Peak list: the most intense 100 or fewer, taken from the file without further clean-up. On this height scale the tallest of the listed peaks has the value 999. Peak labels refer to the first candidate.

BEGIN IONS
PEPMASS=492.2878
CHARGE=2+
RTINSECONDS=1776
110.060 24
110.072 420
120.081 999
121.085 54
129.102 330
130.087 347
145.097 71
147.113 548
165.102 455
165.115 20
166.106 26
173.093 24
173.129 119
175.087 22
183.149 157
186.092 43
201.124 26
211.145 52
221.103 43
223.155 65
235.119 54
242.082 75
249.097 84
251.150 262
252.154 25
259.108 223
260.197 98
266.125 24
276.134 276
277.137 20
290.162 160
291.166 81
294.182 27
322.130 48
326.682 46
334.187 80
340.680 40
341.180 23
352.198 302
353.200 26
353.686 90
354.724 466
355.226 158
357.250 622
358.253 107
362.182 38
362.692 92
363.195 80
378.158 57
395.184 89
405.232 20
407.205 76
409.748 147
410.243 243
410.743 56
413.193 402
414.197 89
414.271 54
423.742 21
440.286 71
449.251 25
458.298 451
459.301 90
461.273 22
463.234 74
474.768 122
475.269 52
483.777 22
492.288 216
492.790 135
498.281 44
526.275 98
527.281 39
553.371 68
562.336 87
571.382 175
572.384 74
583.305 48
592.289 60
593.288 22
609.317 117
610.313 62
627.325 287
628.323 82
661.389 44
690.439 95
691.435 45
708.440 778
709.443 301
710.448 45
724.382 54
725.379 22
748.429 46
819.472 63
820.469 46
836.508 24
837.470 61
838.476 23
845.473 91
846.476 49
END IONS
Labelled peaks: imm. H = 110.072; imm. F = 120.081; imm. F isotope = 121.085; y1-18 = 129.102; y1-17 = 130.087; y1 = 147.113; internal-PI-28 = 183.149; internal-PI = 211.145; internal-HL-28 = 223.155; internal-HL = 251.150; internal-HL isotope = 252.154; b2-17 = 259.108; y2 = 260.197; internal-QH = 266.125; b2 = 276.134; b2 isotope = 277.137; internal-HLT-18 = 334.187; internal-HLT = 352.198; internal-HLT isotope = 353.200; b6-18^2 = 353.686; y6^2 = 354.724; y6^2 isotope = 355.226; y3 = 357.250; y3 isotope = 358.253; b6^2 = 362.692; b6^2 isotope = 363.195; b3-18 = 395.184; y7-18^2 = 409.748; y7-17^2 = 410.243; y7-17^2 isotope = 410.743; b3 = 413.193; b3 isotope = 414.197; y4-18 = 440.286; internal-HLTP = 449.251; y4 = 458.298; y4 isotope = 459.301; precursor-17^2 = 483.777; precursor^2 = 492.288; precursor^2 isotope = 492.790; a4 = 498.281; b4 = 526.275; b4 isotope = 527.281; y5-18 = 553.371; y5 = 571.382; y5 isotope = 572.384; b5-18 = 609.317; b5 = 627.325; b5 isotope = 628.323; y6 = 708.440; y6 isotope = 709.443; y6 2nd isotope = 710.448; b6 = 724.382; b6 isotope = 725.379; y7-17 = 819.472; y7-17 isotope = 820.469; b7 = 837.470; b7 isotope = 838.476
Peptide matches:
1) FQHLTPIK (99%)
Formula: C47H74N12O11
Error: +1.1 ppm
Intensity explained: 79%
Cleavages seen: 6 of 7
Protein: DNA damage-binding protein 2 (DDB2, Q92466)
Protein positions: 334-341
Organism: Homo sapiens
Order not fixed by the main ion series: F1-Q2

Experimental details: The sample is from Homo sapiens. Fragmentation was done with HCD.